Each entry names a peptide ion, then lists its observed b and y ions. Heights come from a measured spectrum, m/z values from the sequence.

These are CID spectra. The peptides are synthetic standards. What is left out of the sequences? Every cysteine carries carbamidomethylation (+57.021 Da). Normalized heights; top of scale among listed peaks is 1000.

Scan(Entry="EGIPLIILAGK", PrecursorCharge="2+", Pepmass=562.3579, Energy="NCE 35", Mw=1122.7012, data=[(187.071,70,"b2"),(204.134,30,"y2"),(275.171,50,"y3"),(300.155,200,"b3"),(388.255,270,"y4"),(412.784,800,"y8++"),(469.326,40,"y9++"),(501.340,430,"y5"),(614.424,190,"y6"),(623.376,10,"b6"),(727.508,30,"y7"),(824.560,1000,"y8"),(920.582,10,"b9")])

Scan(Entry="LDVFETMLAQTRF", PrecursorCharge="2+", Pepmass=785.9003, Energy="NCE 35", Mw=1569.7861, data=[(322.187,40,"y2"),(328.187,30,"b3"),(368.211,20,"y6++"),(423.235,100,"y3"),(475.255,20,"b4"),(551.294,220,"y4"),(604.298,80,"b5"),(622.331,290,"y5"),(671.845,40,"y11++"),(703.361,1000,"b12++"),(705.345,80,"b6"),(729.358,40,"y12++"),(735.415,170,"y6"),(836.386,100,"b7"),(866.455,80,"y7"),(949.470,190,"b8"),(967.503,100,"y8"),(1020.507,160,"b9"),(1096.546,60,"y9"),(1148.566,130,"b10"),(1243.614,50,"y10"),(1249.613,40,"b11")])

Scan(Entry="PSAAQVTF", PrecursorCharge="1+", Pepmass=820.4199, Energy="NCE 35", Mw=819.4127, data=[(256.129,40,"b3"),(267.134,10,"y2"),(327.166,80,"b4"),(366.202,20,"y3"),(455.225,360,"b5"),(494.261,60,"y4"),(554.293,1000,"b6"),(565.298,20,"y5"),(636.335,30,"y6"),(655.341,510,"b7"),(723.367,10,"y7")])

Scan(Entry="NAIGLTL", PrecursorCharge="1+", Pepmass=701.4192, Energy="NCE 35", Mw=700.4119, data=[(233.150,10,"y2"),(299.171,100,"b3"),(356.193,220,"b4"),(403.255,50,"y4"),(469.277,500,"b5"),(516.339,300,"y5"),(570.325,1000,"b6"),(587.376,30,"y6")])

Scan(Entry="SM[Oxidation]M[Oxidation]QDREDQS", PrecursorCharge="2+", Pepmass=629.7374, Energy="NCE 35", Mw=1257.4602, data=[(234.108,20,"y2"),(235.075,40,"b2"),(349.135,20,"y3"),(382.110,30,"b3"),(391.152,40,"b6++"),(439.186,30,"y7++"),(455.673,50,"b7++"),(478.178,20,"y4"),(510.169,30,"b4"),(513.187,250,"b8++"),(577.216,1000,"b9++"),(586.221,70,"y9++"),(749.306,30,"y6"),(781.297,90,"b6"),(877.365,50,"y7"),(910.339,120,"b7"),(1024.400,100,"y8"),(1025.366,240,"b8")])

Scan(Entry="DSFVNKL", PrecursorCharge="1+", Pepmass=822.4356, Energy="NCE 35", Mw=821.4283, data=[(260.197,90,"y2"),(350.135,350,"b3"),(374.240,400,"y3"),(449.203,390,"b4"),(473.308,180,"y4"),(563.246,300,"b5"),(620.377,190,"y5"),(691.341,260,"b6"),(707.409,1000,"y6")])